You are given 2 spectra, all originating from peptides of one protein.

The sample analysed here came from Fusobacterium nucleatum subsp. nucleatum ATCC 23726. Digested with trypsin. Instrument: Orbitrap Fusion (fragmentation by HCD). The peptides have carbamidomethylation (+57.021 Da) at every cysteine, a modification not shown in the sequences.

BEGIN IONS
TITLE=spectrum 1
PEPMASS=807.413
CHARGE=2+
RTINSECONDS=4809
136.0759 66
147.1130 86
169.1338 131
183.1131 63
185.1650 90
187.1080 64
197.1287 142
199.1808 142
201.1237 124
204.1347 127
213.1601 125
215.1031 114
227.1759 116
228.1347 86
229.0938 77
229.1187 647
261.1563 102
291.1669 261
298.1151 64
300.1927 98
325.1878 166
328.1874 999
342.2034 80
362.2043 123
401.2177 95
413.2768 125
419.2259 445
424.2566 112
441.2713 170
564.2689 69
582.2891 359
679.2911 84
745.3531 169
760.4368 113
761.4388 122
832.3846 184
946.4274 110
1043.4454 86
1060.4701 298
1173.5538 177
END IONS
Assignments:
136.08: immonium Y
147.11: y1
185.17: internal VL-CO
187.11: y2-NH3
199.18: internal LI-CO
201.12: a2
204.13: y2
213.16: internal VL
215.10: internal DV
227.18: internal LI
228.13: internal IN
229.09: internal NN
229.12: b2
291.17: y3
300.19: a3
328.19: b3
362.20: y4
401.22: y5-H2O
413.28: a4
419.23: y5
441.27: b4
582.29: y6
745.35: y7
832.38: y8
946.43: y9
1043.45: y10-NH3
1060.47: y10
1173.55: y11
Assignment: IDVLINNSYYGASGK - confident

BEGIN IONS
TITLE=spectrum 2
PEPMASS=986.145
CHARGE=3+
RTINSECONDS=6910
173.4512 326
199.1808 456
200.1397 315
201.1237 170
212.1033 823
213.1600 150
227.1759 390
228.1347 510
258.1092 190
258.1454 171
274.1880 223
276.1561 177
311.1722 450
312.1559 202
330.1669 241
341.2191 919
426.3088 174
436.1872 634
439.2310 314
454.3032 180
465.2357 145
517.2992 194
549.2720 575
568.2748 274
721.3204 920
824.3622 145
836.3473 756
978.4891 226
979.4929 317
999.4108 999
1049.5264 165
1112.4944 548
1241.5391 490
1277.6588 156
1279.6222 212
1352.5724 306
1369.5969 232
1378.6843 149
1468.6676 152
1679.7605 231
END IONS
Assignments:
199.18: a2
200.14: internal IN-CO
201.12: internal IS
212.10: internal PN
227.18: b2
228.13: internal IN
258.11: internal QE
258.15: y2-H2O
276.16: y2
311.17: internal PNV
341.22: b3
426.31: a4
436.19: y3
439.23: internal PNVQ
454.30: b4
549.27: y4
568.27: internal PNVQE
721.32: y6
836.35: y7
979.49: b9
999.41: y8
1112.49: y9
1241.54: y10
1277.66: b12
1352.57: y11-NH3
1369.60: y11
1468.67: y12
1679.76: y14
Assignment: IINISSMYGINAPNVQELYDGDLCEK - confident

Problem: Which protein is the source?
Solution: Oxidoreductase, short chain dehydrogenase/reductase family protein (HMPREF0397_1946, D5RFG1).

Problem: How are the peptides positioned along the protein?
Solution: IDVLINNSYYGASGK (93-107), IINISSMYGINAPNVQELYDGDLCEK (146-171).

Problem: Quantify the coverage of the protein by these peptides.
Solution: 41 out of 270 residues (15%).